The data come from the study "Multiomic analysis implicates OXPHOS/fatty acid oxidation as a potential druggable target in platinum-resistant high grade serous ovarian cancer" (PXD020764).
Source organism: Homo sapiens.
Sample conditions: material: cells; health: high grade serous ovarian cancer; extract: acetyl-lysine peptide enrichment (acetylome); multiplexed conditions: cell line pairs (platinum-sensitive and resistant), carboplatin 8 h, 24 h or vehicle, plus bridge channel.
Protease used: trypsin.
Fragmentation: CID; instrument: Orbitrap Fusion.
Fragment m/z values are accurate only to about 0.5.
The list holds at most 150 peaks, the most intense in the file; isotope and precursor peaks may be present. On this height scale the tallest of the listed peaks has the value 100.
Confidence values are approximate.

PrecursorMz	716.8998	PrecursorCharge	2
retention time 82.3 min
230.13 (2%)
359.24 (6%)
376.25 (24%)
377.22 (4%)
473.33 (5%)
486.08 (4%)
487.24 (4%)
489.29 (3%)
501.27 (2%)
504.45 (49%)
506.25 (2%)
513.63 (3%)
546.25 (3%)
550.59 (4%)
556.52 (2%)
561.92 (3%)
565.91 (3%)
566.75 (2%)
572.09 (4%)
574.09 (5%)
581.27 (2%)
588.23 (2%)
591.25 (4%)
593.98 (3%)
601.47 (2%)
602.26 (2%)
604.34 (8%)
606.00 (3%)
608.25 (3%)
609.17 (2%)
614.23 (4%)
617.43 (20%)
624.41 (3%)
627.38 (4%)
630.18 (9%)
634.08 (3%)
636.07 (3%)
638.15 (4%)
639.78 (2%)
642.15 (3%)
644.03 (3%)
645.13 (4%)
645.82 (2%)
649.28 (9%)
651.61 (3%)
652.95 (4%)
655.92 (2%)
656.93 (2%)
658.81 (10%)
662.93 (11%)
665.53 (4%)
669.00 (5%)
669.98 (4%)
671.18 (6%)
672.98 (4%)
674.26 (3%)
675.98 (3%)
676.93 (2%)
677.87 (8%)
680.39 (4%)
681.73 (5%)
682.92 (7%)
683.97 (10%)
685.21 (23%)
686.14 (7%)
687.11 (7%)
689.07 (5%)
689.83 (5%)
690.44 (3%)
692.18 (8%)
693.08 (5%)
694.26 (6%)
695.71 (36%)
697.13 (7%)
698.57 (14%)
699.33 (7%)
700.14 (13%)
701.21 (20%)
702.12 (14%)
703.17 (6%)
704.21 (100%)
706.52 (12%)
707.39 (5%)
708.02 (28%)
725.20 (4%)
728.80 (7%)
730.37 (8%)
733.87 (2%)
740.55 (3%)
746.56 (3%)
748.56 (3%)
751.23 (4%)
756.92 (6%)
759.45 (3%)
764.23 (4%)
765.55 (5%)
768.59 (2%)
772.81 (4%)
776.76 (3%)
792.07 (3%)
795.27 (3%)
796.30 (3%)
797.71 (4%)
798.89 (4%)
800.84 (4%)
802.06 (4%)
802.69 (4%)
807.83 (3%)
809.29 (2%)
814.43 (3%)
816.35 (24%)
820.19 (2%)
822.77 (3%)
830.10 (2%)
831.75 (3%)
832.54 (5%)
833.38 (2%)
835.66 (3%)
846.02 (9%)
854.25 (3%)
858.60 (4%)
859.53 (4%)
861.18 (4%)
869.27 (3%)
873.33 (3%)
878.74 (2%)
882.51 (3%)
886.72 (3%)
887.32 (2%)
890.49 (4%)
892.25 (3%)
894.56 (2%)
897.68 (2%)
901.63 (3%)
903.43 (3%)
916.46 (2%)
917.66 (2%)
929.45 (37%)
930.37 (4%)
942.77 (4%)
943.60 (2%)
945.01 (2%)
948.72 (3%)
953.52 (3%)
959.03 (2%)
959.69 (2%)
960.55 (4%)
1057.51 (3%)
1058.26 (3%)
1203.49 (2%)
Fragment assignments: 504.45 [y2]; 929.45 [b7]; 708.02 [precursor-H2O++]; 376.25 [y1]; 816.35 [b6]; 685.21 [b5-H2O]; 617.43 [y3]; 730.37 [y4]; 686.14 [b5-H2O iso1]; 359.24 [y1-NH3]; 960.55 [y6]; 930.37 [b7 iso1]; 377.22 [y1 iso1]; 1057.51 [b8]
Possible peptides:
- (+42.01)-MEK(+42.01)TELIQK(+229.16) | very strong
Theoretical neutral mass: 1431.7846 Da
Precursor error: +0.3 ppm
Bonds covered: 5 of 8
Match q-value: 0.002
Protein match: 14-3-3 protein theta (YWHAQ, P27348)
Residues: 1-9
Organism: Homo sapiens
Residues whose order the peaks leave open: M1-K3, T4-E5